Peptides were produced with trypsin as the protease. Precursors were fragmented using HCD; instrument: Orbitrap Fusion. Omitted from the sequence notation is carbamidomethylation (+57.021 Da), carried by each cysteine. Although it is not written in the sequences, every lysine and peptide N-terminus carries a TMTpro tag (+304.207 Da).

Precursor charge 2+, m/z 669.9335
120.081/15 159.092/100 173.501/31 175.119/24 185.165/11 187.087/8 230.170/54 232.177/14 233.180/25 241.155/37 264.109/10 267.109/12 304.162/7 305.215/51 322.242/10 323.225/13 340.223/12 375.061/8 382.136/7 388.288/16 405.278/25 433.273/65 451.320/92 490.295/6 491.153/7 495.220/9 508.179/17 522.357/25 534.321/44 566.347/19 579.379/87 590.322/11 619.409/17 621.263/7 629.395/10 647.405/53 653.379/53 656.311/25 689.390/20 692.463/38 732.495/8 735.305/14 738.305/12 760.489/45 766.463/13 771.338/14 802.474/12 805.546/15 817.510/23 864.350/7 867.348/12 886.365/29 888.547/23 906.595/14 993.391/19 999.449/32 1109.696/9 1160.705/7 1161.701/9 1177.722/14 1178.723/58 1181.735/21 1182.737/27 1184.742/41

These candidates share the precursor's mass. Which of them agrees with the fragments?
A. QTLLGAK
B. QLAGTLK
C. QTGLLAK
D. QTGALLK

A (QTLLGAK).

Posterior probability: 0.99
Peaks accounted for: 451.320 = y1 | 579.379 = y3 | 433.273 = b1 | 647.405 = b3 | 305.215 = cleaved tag | 760.489 = b4 | 534.321 = b2 | 692.463 = y4 | 405.278 = a1 | 522.357 = y2 | 888.547 = b6 | 817.510 = b5 | 619.409 = a3 | 805.546 = y5 | 906.595 = y6 | 629.395 = b3-H2O | 732.495 = a4